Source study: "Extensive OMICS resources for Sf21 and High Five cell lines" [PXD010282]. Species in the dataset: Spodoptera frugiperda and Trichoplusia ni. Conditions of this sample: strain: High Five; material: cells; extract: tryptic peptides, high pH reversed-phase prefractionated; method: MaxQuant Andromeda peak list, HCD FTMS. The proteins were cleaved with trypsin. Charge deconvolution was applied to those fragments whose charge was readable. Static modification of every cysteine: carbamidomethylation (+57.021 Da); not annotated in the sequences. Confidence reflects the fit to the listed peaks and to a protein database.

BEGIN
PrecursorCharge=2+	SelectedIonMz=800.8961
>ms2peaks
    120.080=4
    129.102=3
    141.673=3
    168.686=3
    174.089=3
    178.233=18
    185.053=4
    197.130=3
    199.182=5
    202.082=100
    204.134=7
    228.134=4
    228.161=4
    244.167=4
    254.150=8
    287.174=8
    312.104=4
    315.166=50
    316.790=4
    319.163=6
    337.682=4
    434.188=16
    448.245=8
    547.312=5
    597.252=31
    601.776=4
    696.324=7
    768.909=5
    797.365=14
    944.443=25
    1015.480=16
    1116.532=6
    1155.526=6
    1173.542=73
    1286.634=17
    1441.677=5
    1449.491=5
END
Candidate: SNLLGTAFTVYDN[Deamidated]GK
Est. probability: 99%
Modifications: deamidation on N13
Molecular formula: C71H109N17O25
Theoretical neutral mass: 1599.7781 Da
Precursor mass error: -0.3 ppm
Explained intensity: 81%
Residues the ladder does not order: S1-N2, G14-K15
Identified fragments: imm F 120.080; y1-H2O 129.102; a2 174.089; b2-NH3 185.053; b2 202.082; y2 204.134; internal NL 228.134; a3 287.174; b3 315.166; y3 319.163; y4 434.188; y5 597.252; y6 696.324; y7 797.365; y8 944.443; y9 1015.480; y10 1116.532; y11-H2O 1155.526; y11 1173.542; y12 1286.634